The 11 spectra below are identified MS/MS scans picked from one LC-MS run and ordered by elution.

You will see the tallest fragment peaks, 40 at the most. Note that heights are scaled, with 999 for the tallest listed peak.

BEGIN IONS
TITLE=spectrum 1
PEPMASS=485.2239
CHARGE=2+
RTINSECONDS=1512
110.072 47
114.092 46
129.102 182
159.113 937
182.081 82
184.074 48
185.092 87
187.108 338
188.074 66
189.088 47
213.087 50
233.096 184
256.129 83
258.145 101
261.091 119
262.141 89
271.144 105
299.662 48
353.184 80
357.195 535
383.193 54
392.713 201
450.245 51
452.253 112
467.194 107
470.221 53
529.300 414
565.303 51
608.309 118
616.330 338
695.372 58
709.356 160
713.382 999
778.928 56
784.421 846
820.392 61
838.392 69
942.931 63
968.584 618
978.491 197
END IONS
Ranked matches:
1. METSAKTAM: probable
PTMs: none; Backbone bonds with an ion: 5 of 8; Neutral mass: 968.433 Da
Annotation: 233.096 (a2) | 261.091 (b2) | 450.245 (y4) | 608.309 (y6) | 709.356 (y7) | 820.392 (b8) | 838.392 (y8)

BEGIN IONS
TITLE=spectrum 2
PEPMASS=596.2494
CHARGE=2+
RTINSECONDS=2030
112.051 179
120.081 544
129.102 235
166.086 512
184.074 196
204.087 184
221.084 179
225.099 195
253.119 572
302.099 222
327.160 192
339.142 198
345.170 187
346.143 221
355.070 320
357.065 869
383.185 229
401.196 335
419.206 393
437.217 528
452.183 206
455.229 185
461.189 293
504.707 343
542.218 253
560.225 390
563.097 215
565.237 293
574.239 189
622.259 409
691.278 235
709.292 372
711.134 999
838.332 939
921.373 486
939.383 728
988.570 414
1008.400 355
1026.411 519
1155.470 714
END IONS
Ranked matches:
1. HSNPEGSETSF: secure
PTMs: none; Backbone bonds with an ion: 8 of 10; Species: Homo sapiens; Neutral mass: 1190.484 Da
Annotation: 120.081 (imm(F)) | 166.086 (y1) | 225.099 (b2) | 253.119 (y2) | 339.142 (b3) | 346.143 (b7-H2O 2+) | 461.189 (b9-H2O 2+) | 504.707 (b10-H2O 2+) | 565.237 (b5) | 622.259 (b6) | 691.278 (b7-H2O) | 709.292 (b7) | 838.332 (b8) | 921.373 (b9-H2O) | 939.383 (b9) | 1008.400 (b10-H2O) | 1026.411 (b10)

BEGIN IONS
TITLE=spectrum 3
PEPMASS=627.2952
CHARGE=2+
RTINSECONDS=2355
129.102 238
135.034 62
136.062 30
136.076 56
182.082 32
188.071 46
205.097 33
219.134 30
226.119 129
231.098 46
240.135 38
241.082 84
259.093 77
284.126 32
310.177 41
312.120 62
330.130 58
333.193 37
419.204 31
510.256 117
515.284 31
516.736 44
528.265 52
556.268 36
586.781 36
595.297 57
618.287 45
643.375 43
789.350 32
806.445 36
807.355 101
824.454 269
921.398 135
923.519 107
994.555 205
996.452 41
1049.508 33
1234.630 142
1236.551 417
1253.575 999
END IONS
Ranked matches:
1. KEM[Oxidation]DSSINKW: probable
PTMs: oxidation on M3; Backbone bonds with an ion: 4 of 9; Species: Homo sapiens; Neutral mass: 1252.576 Da
Annotation: 205.097 (y1) | 240.135 (b2-H2O) | 333.193 (y2) | 516.736 (b9-NH3 2+) | 595.297 (prec-CH4SO 2+) | 618.287 (prec-H2O 2+) | 789.350 (b7-H2O) | 807.355 (b7) | 921.398 (b8) | 996.452 (y8)
Probable second peptide in the scan: EEAVGTIKDKY, charge 2, m/z 626.83; its peaks: 182.082 (y1) | 259.093 (b2) | 310.177 (y2) | 330.130 (b3) | 824.454 (y7) | 923.519 (y8) | 994.555 (y9)

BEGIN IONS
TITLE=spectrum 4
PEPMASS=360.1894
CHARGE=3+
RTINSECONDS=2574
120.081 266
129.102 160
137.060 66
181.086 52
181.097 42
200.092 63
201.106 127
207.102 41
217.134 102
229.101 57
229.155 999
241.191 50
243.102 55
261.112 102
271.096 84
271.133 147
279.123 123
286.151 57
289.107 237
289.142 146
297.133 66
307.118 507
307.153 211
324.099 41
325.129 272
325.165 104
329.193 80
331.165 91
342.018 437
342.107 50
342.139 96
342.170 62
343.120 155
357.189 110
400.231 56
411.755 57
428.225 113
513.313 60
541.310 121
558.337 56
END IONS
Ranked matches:
1. REAALKEDF: probable
PTMs: none; Backbone bonds with an ion: 4 of 8; Species: Homo sapiens; Neutral mass: 1077.546 Da
Annotation: 120.081 (imm(F)) | 261.112 (y4-NH3 2+) | 286.151 (b2) | 329.193 (a3) | 357.189 (b3) | 400.231 (a4) | 428.225 (b4) | 513.313 (a5) | 541.310 (b5)

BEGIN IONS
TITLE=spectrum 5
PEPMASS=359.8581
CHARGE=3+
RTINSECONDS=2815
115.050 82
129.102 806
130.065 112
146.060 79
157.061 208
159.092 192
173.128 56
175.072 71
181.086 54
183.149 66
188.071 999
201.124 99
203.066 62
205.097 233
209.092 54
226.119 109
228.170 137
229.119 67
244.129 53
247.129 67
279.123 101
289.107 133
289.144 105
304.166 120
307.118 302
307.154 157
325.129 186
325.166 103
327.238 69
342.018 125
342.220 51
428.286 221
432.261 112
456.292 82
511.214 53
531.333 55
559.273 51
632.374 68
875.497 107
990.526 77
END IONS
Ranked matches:
1. SDDKTVKVW: secure
PTMs: none; Backbone bonds with an ion: 7 of 8; Species: Homo sapiens; Neutral mass: 1076.552 Da
Annotation: 159.092 (imm(W)) | 175.072 (a2) | 203.066 (b2) | 205.097 (y1) | 304.166 (y2) | 432.261 (y3) | 531.333 (y4) | 632.374 (y5) | 875.497 (y7) | 990.526 (y8)

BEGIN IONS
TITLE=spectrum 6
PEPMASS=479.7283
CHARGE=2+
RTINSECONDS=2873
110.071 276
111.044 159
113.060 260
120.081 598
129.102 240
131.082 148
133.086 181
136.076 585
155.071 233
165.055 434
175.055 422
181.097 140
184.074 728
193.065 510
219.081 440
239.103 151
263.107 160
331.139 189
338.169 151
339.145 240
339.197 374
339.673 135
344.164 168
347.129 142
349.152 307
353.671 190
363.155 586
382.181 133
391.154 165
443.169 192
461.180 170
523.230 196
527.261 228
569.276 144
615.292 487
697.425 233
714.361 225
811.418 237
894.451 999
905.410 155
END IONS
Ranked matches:
1. M[Oxidation]PVGMTHGL: probable
PTMs: oxidation on M1; Backbone bonds with an ion: 3 of 8; Species: Homo sapiens; Neutral mass: 957.442 Da
Annotation: 110.071 (imm(H)) | 181.097 (b2-CH4SO) | 344.164 (b3) | 569.276 (b6-CH4SO) | 615.292 (y6) | 714.361 (y7) | 811.418 (y8)

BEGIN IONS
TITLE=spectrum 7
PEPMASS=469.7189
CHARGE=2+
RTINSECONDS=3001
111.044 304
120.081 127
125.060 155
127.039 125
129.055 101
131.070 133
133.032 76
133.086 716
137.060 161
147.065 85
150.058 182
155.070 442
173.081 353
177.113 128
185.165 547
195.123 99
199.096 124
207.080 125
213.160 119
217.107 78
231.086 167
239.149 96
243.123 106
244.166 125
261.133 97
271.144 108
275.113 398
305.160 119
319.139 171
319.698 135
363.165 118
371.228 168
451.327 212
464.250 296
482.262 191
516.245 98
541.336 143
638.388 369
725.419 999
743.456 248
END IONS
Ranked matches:
1. YPATTPTGM: probable
PTMs: none; Backbone bonds with an ion: 2 of 8; Species: Homo sapiens; Neutral mass: 937.423 Da
Annotation: 150.058 (y1) | 207.080 (y2) | 516.245 (b5-H2O)

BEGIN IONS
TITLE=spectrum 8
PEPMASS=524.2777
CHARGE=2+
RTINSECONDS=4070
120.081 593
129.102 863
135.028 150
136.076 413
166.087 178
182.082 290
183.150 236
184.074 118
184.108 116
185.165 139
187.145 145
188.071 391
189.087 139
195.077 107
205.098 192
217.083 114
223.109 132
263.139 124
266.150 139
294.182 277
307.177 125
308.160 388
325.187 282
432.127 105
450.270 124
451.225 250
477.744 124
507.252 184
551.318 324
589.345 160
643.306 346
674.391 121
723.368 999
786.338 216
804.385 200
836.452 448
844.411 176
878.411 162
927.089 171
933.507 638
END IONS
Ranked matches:
1. NPIGDTGVKF: secure
PTMs: none; Backbone bonds with an ion: 7 of 9; Species: Homo sapiens; Neutral mass: 1046.541 Da
Annotation: 120.081 (imm(F)) | 166.087 (y1) | 184.108 (a2) | 189.087 (int(DT-CO)) | 195.077 (b2-NH3) | 217.083 (int(DT)) | 294.182 (y2) | 307.177 (b3-H2O) | 308.160 (b3-NH3) | 325.187 (b3) | 450.270 (y4) | 551.318 (y5) | 723.368 (y7) | 836.452 (y8) | 933.507 (y9)

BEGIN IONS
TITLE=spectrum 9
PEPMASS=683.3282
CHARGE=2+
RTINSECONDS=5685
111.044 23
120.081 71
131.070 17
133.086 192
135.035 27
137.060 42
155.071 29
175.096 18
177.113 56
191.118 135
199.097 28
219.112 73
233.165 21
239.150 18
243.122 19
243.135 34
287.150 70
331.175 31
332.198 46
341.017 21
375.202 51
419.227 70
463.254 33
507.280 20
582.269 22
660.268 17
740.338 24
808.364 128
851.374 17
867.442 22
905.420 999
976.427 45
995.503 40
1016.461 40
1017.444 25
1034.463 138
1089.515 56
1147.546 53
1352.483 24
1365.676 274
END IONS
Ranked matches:
1. AFIEPPERMEF: secure
PTMs: none; Backbone bonds with an ion: 5 of 10; Species: Homo sapiens; Neutral mass: 1364.642 Da
Annotation: 120.081 (imm(F)) | 191.118 (a2) | 219.112 (b2) | 243.135 (int(IE)) | 332.198 (b3) | 582.269 (y4) | 740.338 (int(PPERME)) | 808.364 (y6) | 905.420 (y7) | 1016.461 (y8-H2O) | 1017.444 (y8-NH3) | 1034.463 (y8) | 1147.546 (y9)

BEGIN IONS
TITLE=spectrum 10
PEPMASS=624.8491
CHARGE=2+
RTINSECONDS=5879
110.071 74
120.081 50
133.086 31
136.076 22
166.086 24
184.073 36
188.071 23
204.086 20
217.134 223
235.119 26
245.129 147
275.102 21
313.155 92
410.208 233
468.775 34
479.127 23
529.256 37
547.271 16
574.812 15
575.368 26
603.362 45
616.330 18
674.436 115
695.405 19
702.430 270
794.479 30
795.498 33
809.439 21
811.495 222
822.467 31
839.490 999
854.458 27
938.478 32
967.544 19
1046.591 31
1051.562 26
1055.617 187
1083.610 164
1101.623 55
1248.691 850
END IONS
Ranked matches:
1. RYLGIVHPFF: secure
PTMs: none; Backbone bonds with an ion: 5 of 9; Species: Homo sapiens; Neutral mass: 1247.684 Da
Annotation: 110.071 (imm(H)) | 120.081 (imm(F)) | 136.076 (imm(Y)) | 166.086 (y1) | 217.134 (int(PF-CO)) | 235.119 (int(HP)) | 245.129 (int(PF)) | 313.155 (y2) | 410.208 (y3) | 468.775 (b8 2+) | 529.256 (y4-H2O) | 547.271 (y4) | 575.368 (a5) | 603.362 (b5) | 616.330 (prec-NH3 2+) | 674.436 (a6) | 702.430 (b6) | 811.495 (a7) | 822.467 (b7-NH3) | 839.490 (b7) | 1055.617 (a9) | 1083.610 (b9) | 1248.691 (prec)

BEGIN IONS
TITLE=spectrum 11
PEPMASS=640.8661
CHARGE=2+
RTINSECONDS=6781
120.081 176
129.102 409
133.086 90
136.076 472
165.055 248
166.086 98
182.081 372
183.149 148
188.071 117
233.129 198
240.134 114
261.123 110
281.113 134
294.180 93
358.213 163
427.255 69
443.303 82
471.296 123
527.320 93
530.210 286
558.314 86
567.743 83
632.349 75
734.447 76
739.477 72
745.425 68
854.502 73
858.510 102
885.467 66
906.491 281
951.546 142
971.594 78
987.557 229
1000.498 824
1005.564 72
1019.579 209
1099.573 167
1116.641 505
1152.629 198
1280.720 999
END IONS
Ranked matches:
1. KFLENLLEKF: probable
PTMs: none; Backbone bonds with an ion: 6 of 9; Species: Homo sapiens; Neutral mass: 1279.718 Da
Annotation: 120.081 (imm(F)) | 166.086 (y1) | 294.180 (y2) | 745.425 (b6) | 858.510 (b7) | 987.557 (b8) | 1005.564 (y8) | 1152.629 (y9) | 1280.720 (prec)
Probable second peptide in the scan: LPFLPSTEDVY, charge 2, m/z 640.82; its peaks: 182.081 (y1) | 358.213 (b3) | 471.296 (b4) | 885.467 (b8) | 1000.498 (b9) | 1099.573 (b10)

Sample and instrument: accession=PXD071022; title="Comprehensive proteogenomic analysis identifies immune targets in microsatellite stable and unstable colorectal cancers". This sample is of Homo sapiens origin. The sample: material: primary tumor tissue (sigmoid colon); clinical group: colon adenocarcinoma; extract: HLA class I peptides (W6/32 immunoprecipitation). Undigested sample; no protease applied. MS/MS acquired on Orbitrap Ascend.